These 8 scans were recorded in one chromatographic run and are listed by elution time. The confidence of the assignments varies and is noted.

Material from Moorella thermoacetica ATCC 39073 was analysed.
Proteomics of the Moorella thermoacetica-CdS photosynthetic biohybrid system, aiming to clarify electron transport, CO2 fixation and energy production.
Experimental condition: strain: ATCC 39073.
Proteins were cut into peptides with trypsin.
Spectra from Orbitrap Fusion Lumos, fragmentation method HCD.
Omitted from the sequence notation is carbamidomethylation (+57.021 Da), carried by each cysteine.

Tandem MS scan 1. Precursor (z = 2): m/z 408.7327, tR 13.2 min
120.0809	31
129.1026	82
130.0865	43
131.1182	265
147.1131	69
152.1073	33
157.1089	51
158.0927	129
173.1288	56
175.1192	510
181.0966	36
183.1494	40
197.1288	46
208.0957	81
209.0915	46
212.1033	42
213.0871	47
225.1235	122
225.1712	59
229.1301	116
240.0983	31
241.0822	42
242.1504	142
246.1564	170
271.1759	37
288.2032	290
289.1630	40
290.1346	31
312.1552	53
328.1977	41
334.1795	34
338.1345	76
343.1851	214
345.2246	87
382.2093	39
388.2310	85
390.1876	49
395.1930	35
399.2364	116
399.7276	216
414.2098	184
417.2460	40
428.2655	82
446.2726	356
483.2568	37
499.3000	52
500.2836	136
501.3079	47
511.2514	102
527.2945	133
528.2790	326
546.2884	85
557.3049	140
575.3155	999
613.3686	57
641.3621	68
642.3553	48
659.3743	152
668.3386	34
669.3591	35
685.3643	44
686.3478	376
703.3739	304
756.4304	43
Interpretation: LQETVAR
Match confidence: almost certain
Peaks accounted for: 157.1089 -> y1-H2O | 158.0927 -> y1-NH3 | 175.1192 -> y1 | 225.1235 -> b2-NH3 | 229.1301 -> y2-NH3 | 242.1504 -> b2 | 246.1564 -> y2 | 328.1977 -> y3-NH3 | 343.1851 -> y6-H2O²⁺ | 345.2246 -> y3 | 399.7276 -> precursor-H2O²⁺ | 428.2655 -> y4-H2O | 446.2726 -> y4 | 557.3049 -> y5-H2O | 575.3155 -> y5 | 685.3643 -> y6-H2O | 686.3478 -> y6-NH3 | 703.3739 -> y6

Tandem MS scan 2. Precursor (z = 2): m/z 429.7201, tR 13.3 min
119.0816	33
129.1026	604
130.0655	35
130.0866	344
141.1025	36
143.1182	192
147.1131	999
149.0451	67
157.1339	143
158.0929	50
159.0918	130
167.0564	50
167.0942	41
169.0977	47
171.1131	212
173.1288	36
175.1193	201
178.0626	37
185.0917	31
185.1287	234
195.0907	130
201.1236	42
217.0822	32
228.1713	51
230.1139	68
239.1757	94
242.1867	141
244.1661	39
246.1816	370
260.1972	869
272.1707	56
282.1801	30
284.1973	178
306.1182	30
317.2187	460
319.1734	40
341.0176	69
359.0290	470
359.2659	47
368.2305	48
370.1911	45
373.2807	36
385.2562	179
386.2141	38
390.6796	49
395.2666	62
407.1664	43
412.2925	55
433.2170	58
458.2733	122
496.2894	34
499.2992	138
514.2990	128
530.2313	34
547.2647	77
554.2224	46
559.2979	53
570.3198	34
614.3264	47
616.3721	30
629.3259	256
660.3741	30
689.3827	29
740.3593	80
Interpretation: TQDEPLR
Match confidence: highly likely
Peaks accounted for: 158.0929 -> y1-NH3 | 175.1193 -> y1 | 230.1139 -> b2 | 368.2305 -> y3-NH3 | 370.1911 -> y6-H2O²⁺ | 385.2562 -> y3 | 496.2894 -> y4-H2O | 514.2990 -> y4 | 629.3259 -> y5 | 740.3593 -> y6-NH3

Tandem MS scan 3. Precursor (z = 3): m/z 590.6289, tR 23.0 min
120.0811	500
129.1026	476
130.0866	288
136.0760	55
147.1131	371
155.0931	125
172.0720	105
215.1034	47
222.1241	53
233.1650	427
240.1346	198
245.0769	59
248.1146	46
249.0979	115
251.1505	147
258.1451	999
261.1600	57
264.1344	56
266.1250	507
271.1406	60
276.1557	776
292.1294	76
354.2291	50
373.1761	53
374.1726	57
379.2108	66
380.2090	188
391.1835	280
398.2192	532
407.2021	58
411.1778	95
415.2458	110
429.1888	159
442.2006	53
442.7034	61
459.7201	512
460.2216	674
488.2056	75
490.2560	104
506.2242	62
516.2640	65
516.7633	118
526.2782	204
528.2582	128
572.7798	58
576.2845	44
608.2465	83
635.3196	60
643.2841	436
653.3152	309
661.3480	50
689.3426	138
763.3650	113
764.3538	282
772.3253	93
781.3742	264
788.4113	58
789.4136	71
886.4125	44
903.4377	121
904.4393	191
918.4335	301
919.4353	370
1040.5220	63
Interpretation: GNVVMTQGSLGHTGAQGR
Match confidence: about even
Peaks accounted for: 172.0720 -> b2 | 271.1406 -> b3 | 576.2845 -> y12-NH3²⁺ | 635.3196 -> y13²⁺ | 1040.5220 -> y11

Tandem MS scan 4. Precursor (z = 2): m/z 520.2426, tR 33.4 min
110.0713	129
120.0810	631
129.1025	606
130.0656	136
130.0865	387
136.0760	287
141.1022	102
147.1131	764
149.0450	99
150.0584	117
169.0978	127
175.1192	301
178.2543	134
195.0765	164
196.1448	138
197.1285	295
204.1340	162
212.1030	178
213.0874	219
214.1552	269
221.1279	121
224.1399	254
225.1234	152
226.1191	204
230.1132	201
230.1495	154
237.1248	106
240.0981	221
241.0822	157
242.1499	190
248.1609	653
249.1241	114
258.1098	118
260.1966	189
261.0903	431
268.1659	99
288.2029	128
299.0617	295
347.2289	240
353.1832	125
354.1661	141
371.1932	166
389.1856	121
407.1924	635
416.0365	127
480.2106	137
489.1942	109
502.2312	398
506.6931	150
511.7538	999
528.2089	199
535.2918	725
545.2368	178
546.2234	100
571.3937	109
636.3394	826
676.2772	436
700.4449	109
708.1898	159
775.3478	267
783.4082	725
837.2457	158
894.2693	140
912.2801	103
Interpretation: [Gln->pyro-Glu]-QEFTGM[Oxidation]VTK
Match confidence: almost certain
Peaks accounted for: 120.0810 -> immonium F | 129.1025 -> y1-H2O | 130.0865 -> y1-NH3 | 147.1131 -> y1 | 213.0874 -> a2 | 230.1495 -> y2-H2O | 241.0822 -> b2 | 248.1609 -> y2 | 347.2289 -> y3 | 489.1942 -> b4 | 528.2089 -> b5-H2O | 546.2234 -> b5

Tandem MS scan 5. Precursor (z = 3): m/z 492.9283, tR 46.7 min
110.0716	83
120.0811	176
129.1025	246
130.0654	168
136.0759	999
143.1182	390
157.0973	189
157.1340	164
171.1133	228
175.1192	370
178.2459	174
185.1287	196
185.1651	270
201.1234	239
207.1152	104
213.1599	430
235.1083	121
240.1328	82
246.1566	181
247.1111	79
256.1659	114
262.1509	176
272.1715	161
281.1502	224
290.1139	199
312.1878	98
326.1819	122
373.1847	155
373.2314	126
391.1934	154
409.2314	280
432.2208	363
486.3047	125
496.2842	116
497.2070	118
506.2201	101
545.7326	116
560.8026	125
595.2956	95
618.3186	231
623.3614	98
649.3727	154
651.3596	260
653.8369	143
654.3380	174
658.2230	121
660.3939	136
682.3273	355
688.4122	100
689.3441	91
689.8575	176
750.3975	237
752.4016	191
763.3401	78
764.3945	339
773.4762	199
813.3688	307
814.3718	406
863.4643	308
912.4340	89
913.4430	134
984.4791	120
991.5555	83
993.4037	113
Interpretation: VAADEKVDVEFVR
Match confidence: almost certain
Peaks accounted for: 120.0811 -> immonium F | 143.1182 -> a2 | 171.1133 -> b2 | 175.1192 -> y1 | 496.2842 -> y8²⁺ | 560.8026 -> y9²⁺ | 618.3186 -> y10²⁺ | 649.3727 -> y5 | 653.8369 -> y11²⁺ | 654.3380 -> y11²⁺+i | 764.3945 -> y6 | 863.4643 -> y7 | 991.5555 -> y8
Apparently also in the isolation window: GSYALAVMSADHPR [z=3] - 272.1715 -> y2 | 409.2314 -> y3 | 595.2956 -> y5 | 682.3273 -> y6 | 813.3688 -> y7 | 912.4340 -> y8

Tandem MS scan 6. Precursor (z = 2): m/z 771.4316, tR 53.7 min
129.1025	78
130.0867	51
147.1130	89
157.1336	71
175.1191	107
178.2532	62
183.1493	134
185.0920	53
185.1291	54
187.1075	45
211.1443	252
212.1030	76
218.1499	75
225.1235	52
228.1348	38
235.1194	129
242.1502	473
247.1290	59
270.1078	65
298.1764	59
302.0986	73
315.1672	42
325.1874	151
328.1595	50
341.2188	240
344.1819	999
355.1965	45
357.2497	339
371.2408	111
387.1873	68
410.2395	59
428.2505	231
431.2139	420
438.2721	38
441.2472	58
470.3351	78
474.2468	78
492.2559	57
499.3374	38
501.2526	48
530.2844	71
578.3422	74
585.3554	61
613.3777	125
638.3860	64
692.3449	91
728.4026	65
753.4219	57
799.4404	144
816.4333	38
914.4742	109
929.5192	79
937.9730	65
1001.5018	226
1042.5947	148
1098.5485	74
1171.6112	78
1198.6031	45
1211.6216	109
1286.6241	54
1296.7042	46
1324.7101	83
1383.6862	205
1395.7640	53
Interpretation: ALSDLPSREELLAK
Match confidence: highly likely
Peaks accounted for: 129.1025 -> y1-H2O | 130.0867 -> y1-NH3 | 147.1130 -> y1 | 157.1336 -> a2 | 185.1291 -> b2 | 218.1499 -> y2 | 387.1873 -> b4 | 578.3422 -> y10²⁺ | 1042.5947 -> y9 | 1098.5485 -> b10 | 1211.6216 -> b11 | 1324.7101 -> b12 | 1395.7640 -> b13

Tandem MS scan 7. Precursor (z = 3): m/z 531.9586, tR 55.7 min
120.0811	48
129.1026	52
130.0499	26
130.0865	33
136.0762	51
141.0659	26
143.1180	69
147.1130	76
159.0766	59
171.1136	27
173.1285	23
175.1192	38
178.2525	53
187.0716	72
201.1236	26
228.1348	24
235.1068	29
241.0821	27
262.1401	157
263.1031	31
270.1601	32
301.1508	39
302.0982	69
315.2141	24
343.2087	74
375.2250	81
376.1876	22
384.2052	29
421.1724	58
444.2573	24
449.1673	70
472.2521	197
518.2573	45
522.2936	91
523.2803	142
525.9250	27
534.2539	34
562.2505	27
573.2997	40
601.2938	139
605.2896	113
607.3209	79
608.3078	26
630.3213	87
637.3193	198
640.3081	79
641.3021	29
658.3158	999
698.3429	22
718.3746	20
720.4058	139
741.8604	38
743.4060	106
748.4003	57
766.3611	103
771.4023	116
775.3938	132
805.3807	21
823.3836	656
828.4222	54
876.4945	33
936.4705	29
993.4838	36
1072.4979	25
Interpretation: AHEVLGLVGLSGEGQK
Match confidence: highly likely
Peaks accounted for: 129.1026 -> y1-H2O | 130.0865 -> y1-NH3 | 147.1130 -> y1 | 518.2573 -> y5 | 605.2896 -> y6 | 607.3209 -> b6 | 718.3746 -> y7 | 720.4058 -> b7 | 775.3938 -> y8 | 876.4945 -> b9
Apparently also in the isolation window: RSVEEGLGEDFIDK [z=3] - 262.1401 -> y2 | 343.2087 -> b3 | 375.2250 -> y3 | 472.2521 -> b4 | 522.2936 -> y4 | 601.2938 -> b5 | 637.3193 -> y5 | 658.3158 -> b6 | 766.3611 -> y6 | 771.4023 -> b7 | 823.3836 -> y7 | 828.4222 -> b8 | 936.4705 -> y8 | 993.4838 -> y9 | 1072.4979 -> b10

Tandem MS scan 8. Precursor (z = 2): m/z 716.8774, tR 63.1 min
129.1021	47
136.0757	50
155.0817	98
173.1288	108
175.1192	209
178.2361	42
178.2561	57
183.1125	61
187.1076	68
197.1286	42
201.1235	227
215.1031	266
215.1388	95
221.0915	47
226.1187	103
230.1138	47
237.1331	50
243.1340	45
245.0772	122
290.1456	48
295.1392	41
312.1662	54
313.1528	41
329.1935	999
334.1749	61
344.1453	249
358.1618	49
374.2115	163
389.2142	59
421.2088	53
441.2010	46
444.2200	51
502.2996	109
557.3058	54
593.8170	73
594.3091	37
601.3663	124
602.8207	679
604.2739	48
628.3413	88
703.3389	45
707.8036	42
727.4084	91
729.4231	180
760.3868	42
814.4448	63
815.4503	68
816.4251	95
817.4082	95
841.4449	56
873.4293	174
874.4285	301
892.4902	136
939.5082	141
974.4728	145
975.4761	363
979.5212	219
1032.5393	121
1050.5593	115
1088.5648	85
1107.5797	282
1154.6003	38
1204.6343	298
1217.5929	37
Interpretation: EVPGASYQVLVDR
Match confidence: almost certain
Peaks accounted for: 136.0757 -> immonium Y | 175.1192 -> y1 | 201.1235 -> a2 | 226.1187 -> PGA internal | 290.1456 -> y2 | 313.1528 -> PGAS internal | 389.2142 -> y3 | 502.2996 -> y4 | 593.8170 -> y11-H2O²⁺ | 594.3091 -> y11-NH3²⁺ | 601.3663 -> y5 | 602.8207 -> y11²⁺ | 604.2739 -> PGASYQ internal | 729.4231 -> y6 | 892.4902 -> y7 | 979.5212 -> y8 | 1032.5393 -> y9-H2O | 1050.5593 -> y9 | 1107.5797 -> y10 | 1204.6343 -> y11
Apparently also in the isolation window: VDELTGGMALDPGR [z=2] - 215.1031 -> b2 | 329.1935 -> y3 | 344.1453 -> b3 | 444.2200 -> y4 | 557.3058 -> y5 | 628.3413 -> y6 | 873.4293 -> y9 | 974.4728 -> y10